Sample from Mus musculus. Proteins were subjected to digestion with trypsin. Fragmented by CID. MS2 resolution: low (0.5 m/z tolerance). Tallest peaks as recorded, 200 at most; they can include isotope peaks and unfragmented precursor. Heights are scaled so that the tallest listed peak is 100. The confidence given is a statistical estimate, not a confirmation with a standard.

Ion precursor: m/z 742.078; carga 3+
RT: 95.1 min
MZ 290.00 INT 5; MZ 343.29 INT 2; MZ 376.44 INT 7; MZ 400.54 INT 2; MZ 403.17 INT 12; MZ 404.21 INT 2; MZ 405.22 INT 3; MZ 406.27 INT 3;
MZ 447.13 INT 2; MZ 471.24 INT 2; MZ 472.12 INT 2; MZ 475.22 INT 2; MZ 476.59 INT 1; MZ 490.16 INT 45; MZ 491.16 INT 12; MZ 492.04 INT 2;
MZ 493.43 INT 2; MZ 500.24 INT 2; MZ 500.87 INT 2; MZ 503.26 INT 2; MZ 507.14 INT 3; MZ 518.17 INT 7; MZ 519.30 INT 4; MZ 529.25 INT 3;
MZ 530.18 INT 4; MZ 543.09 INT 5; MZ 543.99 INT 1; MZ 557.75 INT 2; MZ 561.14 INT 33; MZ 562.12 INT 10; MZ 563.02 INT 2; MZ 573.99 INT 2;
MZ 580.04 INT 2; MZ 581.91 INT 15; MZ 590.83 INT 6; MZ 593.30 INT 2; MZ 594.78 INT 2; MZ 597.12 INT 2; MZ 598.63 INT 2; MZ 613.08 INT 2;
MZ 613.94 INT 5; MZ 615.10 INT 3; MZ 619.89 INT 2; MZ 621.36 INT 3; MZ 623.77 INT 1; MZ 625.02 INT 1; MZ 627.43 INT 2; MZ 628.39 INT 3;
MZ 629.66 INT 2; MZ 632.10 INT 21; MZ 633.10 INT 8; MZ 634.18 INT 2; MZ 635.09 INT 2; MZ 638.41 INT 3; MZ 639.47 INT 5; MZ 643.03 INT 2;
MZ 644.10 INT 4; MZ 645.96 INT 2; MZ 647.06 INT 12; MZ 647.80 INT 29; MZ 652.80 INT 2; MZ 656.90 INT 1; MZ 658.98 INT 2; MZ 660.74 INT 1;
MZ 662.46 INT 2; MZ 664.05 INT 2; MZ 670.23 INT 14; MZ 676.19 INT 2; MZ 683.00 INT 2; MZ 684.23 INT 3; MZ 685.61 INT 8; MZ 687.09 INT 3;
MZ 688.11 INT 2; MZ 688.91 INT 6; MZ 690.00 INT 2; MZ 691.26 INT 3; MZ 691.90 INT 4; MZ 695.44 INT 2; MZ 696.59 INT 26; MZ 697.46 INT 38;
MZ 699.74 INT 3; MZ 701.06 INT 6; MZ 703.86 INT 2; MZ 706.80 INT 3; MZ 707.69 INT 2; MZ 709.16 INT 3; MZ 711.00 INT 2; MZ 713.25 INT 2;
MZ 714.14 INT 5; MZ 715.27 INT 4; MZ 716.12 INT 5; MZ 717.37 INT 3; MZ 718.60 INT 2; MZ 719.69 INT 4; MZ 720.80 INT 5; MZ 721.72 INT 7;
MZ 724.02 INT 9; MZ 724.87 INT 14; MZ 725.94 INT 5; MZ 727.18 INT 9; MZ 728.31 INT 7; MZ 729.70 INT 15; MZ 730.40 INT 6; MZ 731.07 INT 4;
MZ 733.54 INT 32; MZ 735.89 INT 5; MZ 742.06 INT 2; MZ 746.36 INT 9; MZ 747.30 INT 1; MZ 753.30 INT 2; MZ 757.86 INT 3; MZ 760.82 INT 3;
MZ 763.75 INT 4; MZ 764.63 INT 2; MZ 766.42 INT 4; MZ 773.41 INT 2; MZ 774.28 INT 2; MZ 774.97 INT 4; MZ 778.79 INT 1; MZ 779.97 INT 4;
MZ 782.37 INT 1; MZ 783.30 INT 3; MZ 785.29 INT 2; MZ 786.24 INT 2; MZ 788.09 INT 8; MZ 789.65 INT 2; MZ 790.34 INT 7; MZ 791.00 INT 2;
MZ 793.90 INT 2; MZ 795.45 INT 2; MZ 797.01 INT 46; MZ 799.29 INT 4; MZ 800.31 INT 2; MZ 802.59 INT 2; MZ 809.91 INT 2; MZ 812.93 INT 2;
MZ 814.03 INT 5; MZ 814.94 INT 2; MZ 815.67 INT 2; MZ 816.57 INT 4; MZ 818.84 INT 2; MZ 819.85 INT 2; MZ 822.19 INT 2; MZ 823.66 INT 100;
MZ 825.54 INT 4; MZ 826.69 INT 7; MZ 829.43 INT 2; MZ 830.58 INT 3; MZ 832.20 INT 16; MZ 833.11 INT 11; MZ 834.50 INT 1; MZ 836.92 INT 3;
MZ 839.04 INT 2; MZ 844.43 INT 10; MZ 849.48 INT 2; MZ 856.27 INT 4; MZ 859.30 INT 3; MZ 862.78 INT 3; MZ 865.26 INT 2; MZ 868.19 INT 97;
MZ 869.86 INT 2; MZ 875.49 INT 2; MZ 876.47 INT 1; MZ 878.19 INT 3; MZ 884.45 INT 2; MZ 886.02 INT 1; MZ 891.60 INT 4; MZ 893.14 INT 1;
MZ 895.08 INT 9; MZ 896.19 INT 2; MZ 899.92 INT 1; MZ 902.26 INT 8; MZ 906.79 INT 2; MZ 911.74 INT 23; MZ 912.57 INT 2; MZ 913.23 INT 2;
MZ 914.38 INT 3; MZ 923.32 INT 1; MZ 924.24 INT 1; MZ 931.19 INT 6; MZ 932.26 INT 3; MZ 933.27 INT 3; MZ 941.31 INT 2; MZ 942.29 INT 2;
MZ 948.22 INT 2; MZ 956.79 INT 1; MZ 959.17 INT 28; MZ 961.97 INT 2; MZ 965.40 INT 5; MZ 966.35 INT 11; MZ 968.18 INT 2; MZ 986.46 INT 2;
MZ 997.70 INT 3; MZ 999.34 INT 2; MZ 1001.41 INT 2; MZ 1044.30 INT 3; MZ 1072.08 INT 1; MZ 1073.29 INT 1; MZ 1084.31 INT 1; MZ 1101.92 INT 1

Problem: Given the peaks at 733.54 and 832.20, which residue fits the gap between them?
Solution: The match is valine (V): gap 98.66, residue mass 99.07.

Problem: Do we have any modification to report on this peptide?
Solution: Yes, this peptide has a TMT 6/10/11-plex tag on the N-terminus.

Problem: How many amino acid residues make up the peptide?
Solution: Its length is 19 residues.

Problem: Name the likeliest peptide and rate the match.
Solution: [TMT6plex]-LQPAYAGSYLVVTAASLDR [confident, 99%]

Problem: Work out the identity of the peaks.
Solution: [(290.00, "y2"), (403.17, "y3"), (404.21, "y3+i"), (490.16, "y4"), (491.16, "y4+i"), (561.14, "y5"), (562.12, "y5+i"), (581.91, "b9-H2O^2"), (632.10, "y6"), (633.10, "y6+i"), (647.80, "y12^2 or b10^2"), (696.59, "b11^2"), (733.54, "y7"), (746.36, "b12^2"), (788.09, "b13-H2O^2"), (797.01, "b13^2"), (823.66, "b14-H2O^2"), (832.20, "y8"), (833.11, "y8+i"), (868.19, "b15^2"), (911.74, "b16^2"), (959.17, "b17-H2O^2")]

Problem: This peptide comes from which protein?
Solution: Protocadherin-8 (Pcdh8, Q7TSK3), residues 439 to 457.

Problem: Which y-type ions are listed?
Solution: y2, y3, y4, y5, y6, y7 and y8.